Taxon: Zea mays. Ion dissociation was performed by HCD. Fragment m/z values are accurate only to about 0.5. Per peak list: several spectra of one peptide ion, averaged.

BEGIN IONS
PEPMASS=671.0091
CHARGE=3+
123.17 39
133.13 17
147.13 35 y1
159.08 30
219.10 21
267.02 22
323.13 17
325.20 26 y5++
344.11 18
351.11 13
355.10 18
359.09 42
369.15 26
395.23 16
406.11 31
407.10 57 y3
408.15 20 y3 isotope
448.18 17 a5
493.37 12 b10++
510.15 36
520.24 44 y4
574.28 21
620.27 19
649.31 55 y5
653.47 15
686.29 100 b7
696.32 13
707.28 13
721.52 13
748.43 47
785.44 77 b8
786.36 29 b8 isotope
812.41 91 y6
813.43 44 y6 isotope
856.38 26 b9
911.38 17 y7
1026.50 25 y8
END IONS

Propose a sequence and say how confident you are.
SGLM[Oxidation]APLVAEDVYEIIM[Oxidation]K
Confidence: confident

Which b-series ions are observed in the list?
b7, b8, b9 and b10.

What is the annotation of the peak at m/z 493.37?
For m/z 493.37, the assignment is b10++: the first 10 residues (SGLMAPLVAE), charge 2+.

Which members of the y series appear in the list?
y1, y3, y4, y5, y6, y7 and y8.